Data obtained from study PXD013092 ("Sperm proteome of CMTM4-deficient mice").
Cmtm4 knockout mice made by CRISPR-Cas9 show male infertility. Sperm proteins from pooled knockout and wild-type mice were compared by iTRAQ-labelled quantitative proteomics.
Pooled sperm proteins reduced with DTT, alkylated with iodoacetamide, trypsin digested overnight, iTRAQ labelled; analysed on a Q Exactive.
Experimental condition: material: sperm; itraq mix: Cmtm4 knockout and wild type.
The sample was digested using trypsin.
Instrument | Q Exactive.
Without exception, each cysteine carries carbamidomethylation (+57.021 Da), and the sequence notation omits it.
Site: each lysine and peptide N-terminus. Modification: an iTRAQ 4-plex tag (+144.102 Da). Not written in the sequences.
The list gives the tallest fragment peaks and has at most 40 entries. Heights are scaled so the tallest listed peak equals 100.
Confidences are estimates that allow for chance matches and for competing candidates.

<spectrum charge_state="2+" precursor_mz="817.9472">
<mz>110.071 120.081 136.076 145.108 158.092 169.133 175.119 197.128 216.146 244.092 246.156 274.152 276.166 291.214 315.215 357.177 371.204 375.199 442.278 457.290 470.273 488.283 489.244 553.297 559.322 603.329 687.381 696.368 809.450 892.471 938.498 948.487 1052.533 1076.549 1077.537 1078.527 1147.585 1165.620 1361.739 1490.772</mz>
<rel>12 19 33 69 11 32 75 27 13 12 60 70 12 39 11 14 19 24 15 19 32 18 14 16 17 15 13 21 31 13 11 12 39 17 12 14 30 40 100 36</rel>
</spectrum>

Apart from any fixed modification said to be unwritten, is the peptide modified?
Nope.

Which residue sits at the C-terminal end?
R (arginine).

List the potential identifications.
- EPVLNEISATYVR: 0.99

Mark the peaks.
175.119 is y1 | 696.368 is y6 | 809.450 is y7 | 938.498 is y8 | 1052.533 is y9 | 1165.620 is y10 | 1361.739 is y12 | 274.152 is b1 | 371.204 is b2 | 470.273 is b3 | 158.092 is y1-NH3 | 246.156 is a1 | 442.278 is a3 | 169.133 is int. PV-CO | 197.128 is int. PV | 244.092 is int. NE | 357.177 is int. LNE | 553.297 is int. PVLNE | 136.076 is immonium Y | 145.108 is cleaved tag

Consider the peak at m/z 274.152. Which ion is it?
What appears at m/z 274.152 is b1, namely the first residue (E), charge 1+.

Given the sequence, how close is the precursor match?
Using the theoretical m/z of 817.9471, one obtains an error of +0.1 ppm.